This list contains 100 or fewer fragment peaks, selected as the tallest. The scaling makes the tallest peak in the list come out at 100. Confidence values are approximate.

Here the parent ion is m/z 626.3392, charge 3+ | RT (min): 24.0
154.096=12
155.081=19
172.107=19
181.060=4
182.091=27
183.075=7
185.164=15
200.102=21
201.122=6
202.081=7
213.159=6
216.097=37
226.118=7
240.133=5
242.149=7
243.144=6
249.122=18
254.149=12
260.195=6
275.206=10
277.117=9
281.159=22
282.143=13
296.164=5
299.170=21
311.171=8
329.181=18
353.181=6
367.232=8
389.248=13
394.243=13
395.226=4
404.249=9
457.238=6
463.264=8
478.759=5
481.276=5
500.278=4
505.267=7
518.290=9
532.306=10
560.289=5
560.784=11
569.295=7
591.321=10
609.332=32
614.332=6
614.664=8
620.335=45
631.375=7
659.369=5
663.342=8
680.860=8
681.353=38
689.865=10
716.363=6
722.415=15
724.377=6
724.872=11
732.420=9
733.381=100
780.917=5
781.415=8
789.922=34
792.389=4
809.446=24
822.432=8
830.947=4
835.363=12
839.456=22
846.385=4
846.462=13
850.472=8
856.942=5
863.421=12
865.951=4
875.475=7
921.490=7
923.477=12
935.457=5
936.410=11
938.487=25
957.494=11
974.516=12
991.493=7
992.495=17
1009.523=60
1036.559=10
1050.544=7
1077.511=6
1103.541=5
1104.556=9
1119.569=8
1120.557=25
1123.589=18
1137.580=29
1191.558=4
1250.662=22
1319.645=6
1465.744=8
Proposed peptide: QAVISQLQAEKYENKK
Chance of being right: 99%
Chemical formula: C82H137N23O27
Theoretical neutral mass: 1876.0054 Da
Precursor mass error: -5.1 ppm
Matched intensity: 70%
Bond coverage: 14 of 15
Protein match: Aminopeptidase N (Fjoh_2928, A5FFR3)
Position in protein: 481-496
Organism: Flavobacterium johnsoniae
Precursor neutral mass: 1875.996 Da
Residues whose order the peaks leave open: Q1-A2
Fragment ions: 172.11: a2 | 182.09: b2-H2O | 183.08: b2-NH3 | 185.16: int VI-CO | 200.10: b2 | 201.12: int IS | 213.16: int VI | 216.10: int SQ | 242.15: int QL | 243.14: int NK | 275.21: y2 | 281.16: b3-H2O | 282.14: b3-NH3 | 299.17: b3 | 311.17: int ISQ-H2O | 329.18: int ISQ | 389.25: y3 | 394.24: b4-H2O | 395.23: b4-NH3 | 457.24: int SQLQ | 481.28: b5-H2O | 500.28: y4-H2O | 505.27: y8^2+ | 518.29: y4 | 560.29: y9-H2O^2+ | 560.78: y9-NH3^2+ | 569.30: y9^2+ | 609.33: b6-H2O | 620.34: p-H2O^3+ | 663.34: y5-H2O | 680.86: y11-H2O^2+ | 681.35: y5 | 689.87: y11^2+ | 722.42: b7-H2O | 724.38: y12-H2O^2+ | 724.87: y12-NH3^2+ | 733.38: y12^2+ | 780.92: y13-H2O^2+ | 781.42: y13-NH3^2+ | 789.92: y13^2+ | 809.45: y6 | 830.95: y14-NH3^2+ | 839.46: y14^2+ | 850.47: b8-H2O | 856.94: b15-H2O^2+ | 865.95: b15^2+ | 938.49: y7 | 992.50: y8-NH3 | 1009.52: y8 | 1050.54: b10-H2O | 1119.57: y9-H2O | 1120.56: y9-NH3 | 1137.58: y9 | 1250.66: y10 | 1465.74: y12
Probably co-isolated: FEQNTVQGSIK (2+), giving 260.20: y2 | 277.12: b2 | 404.25: y4 | 532.31: y5 | 631.38: y6 | 732.42: y7 | 846.46: y8 | 974.52: y9

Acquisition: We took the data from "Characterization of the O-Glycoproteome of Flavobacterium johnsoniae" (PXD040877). The analysed material came from Flavobacterium johnsoniae UW101. Experimental condition: strain: UW101; material: soluble fraction; extract: SDS-PAGE gel bands, trypsin digest. Protein digestion was performed with trypsin. Mass spectrometer used: Orbitrap Fusion Lumos.